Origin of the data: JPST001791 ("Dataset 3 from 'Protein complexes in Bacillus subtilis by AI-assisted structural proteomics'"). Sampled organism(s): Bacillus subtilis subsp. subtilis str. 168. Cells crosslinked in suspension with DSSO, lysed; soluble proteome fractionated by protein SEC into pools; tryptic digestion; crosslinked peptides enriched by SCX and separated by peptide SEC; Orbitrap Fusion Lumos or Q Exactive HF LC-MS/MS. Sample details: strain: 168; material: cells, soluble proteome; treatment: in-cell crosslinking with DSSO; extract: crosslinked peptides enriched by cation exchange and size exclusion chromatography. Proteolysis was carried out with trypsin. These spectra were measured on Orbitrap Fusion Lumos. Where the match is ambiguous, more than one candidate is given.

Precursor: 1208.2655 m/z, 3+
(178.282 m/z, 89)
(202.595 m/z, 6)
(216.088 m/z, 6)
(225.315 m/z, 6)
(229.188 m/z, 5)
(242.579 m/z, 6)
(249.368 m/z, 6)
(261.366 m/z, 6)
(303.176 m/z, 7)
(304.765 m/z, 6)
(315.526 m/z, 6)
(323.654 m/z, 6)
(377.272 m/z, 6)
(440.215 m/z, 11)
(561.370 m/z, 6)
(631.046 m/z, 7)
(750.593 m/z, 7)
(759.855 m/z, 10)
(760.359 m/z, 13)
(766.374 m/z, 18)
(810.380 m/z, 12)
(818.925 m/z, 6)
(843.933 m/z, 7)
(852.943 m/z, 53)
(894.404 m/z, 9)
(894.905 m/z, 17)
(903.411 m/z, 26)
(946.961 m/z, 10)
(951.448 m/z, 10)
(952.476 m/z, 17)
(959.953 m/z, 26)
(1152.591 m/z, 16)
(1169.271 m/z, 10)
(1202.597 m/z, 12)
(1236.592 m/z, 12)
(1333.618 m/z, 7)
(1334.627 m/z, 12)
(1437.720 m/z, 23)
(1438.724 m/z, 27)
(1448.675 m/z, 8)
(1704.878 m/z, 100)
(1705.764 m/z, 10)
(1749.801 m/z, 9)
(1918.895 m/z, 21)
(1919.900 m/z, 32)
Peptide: HPLFDTM[Oxidation]FSLQNATEGIPAVGDLSLSVQETNFK
Reliability: 0.90
Modifications: oxidation on M7 | Elemental formula: C161H248N40O53S | Theoretical neutral mass: 3621.7661 Da | Taxon: Bacillus subtilis | Observed mass: 3621.775 Da | Order not fixed by the main ion series: H1-Q11, N12-A13, E15-G16, P18-V20, G21-L23, S24-L25, S26-V27, Q28-K33
Fragment assignments:
(178.282 m/z, 89) = ?
(202.595 m/z, 6) = ?
(216.088 m/z, 6) = ?
(225.315 m/z, 6) = ?
(229.188 m/z, 5) = ?
(242.579 m/z, 6) = ?
(249.368 m/z, 6) = ?
(261.366 m/z, 6) = ?
(303.176 m/z, 7) = ?
(304.765 m/z, 6) = ?
(315.526 m/z, 6) = ?
(323.654 m/z, 6) = ?
(377.272 m/z, 6) = ?
(440.215 m/z, 11) = internal-PAVGD
(561.370 m/z, 6) = ?
(631.046 m/z, 7) = ?
(750.593 m/z, 7) = ?
(759.855 m/z, 10) = b13^2
(760.359 m/z, 13) = b13^2 13C
(766.374 m/z, 18) = y6
(810.380 m/z, 12) = b14^2
(818.925 m/z, 6) = ?
(843.933 m/z, 7) = y16-18^2
(852.943 m/z, 53) = y16^2
(894.404 m/z, 9) = b16-18^2
(894.905 m/z, 17) = b16-17^2
(903.411 m/z, 26) = b16^2
(946.961 m/z, 10) = ?
(951.448 m/z, 10) = b17-17^2
(952.476 m/z, 17) = y8
(959.953 m/z, 26) = b17^2
(1152.591 m/z, 16) = y10
(1169.271 m/z, 10) = ?
(1202.597 m/z, 12) = ?
(1236.592 m/z, 12) = ?
(1333.618 m/z, 7) = b11
(1334.627 m/z, 12) = ?
(1437.720 m/z, 23) = y13
(1438.724 m/z, 27) = y13 13C
(1448.675 m/z, 8) = ?
(1704.878 m/z, 100) = y16
(1705.764 m/z, 10) = ?
(1749.801 m/z, 9) = ?
(1918.895 m/z, 21) = b17
(1919.900 m/z, 32) = b17 13C